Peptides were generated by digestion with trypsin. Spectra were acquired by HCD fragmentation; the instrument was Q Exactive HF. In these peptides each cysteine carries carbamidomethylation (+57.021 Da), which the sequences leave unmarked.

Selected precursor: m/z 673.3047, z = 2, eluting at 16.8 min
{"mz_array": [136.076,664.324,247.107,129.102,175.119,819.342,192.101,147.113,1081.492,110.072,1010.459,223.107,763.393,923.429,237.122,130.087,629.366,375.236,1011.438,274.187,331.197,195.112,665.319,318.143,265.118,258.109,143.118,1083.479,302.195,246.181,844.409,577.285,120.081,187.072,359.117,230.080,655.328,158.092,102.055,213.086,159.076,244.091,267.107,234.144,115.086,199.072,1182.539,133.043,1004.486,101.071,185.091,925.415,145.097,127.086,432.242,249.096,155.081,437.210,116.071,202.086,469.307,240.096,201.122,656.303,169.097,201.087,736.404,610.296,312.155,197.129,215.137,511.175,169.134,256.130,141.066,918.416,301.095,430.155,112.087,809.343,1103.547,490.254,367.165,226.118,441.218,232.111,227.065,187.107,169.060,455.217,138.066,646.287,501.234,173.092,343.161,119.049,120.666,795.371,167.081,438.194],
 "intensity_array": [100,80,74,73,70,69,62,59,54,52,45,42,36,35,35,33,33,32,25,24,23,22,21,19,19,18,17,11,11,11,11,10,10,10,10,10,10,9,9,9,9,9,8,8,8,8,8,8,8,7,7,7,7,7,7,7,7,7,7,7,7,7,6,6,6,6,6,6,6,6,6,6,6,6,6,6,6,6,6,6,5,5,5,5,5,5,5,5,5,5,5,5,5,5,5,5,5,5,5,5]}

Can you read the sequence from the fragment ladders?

The precursor sits at m/z 673.3047 with charge 2+, so the neutral mass is 1344.595 Da.

y series read C-terminus first; origin at water plus a proton (19.018):
y1 175.119: +156.101 = R
y2 274.187: +99.068 = V
y3 375.236: +101.049 = T
y? 664.324: +289.088 = tentatively C(+57.02) + E, order unknown
y? 763.393: +99.069 = V
y? 923.429: +160.036 = C(+57.02)
y? 1010.459: +87.030 = S
y? 1081.492: +71.033 = A
y? 1182.539: +101.047 = T
MH+ minus the last y ion: 163.06 = Y

Reading, N- to C-terminus: YTASCV<gap 289.088>TVR (unresolved stretches are given as masses).

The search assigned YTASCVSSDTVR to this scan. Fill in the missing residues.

289.088 = SSD (calculated 289.091)
Whole peptide: calculated 1344.598 Da, measured 1344.595.

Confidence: 99%
Peaks accounted for: 112.087 = imm. R-NH3; 133.043 = imm. C(cam); 136.076 = imm. Y; 158.092 = y_1-NH3; 175.119 = y_1; 237.122 = a_2; 247.107 = b_2-H2O; 265.118 = b_2; 274.187 = y_2; 318.143 = b_3-H2O; 375.236 = y_3; 664.324 = y_6; 763.393 = y_7; 923.429 = y_8; 1010.459 = y_9; 1081.492 = y_10; 1182.539 = y_11